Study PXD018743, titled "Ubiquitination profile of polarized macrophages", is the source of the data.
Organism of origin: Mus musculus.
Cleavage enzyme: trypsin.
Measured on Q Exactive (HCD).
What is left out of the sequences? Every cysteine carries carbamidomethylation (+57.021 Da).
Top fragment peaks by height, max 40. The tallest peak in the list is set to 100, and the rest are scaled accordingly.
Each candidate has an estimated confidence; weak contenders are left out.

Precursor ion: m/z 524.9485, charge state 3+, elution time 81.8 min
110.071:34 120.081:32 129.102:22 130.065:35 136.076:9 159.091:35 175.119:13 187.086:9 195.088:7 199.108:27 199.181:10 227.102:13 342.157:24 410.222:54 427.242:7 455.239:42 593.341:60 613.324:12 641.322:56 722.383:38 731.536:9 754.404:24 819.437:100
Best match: HGFLWLPEGFTLR
ID confidence: 0.99
Alternatives: none in contention
Theoretical neutral mass: 1571.8249 Da; Mass error: -0.8 ppm; Explained intensity: 86%; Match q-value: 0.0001; Taxon: Mus musculus; Measured neutral mass: 1571.824 Da; Residues whose order the peaks leave open: H1-G2, G9-L12
Peak labels:
immonium H	110.071
immonium F	120.081
immonium W	159.091
y1	175.119
b2	195.088
internal-PE-28	199.108
internal-PE	227.102
b3	342.157
y7(2+)	410.222
a4	427.242
b4	455.239
y5	593.341
a5	613.324
b5	641.322
y6	722.383
b6	754.404
y7	819.437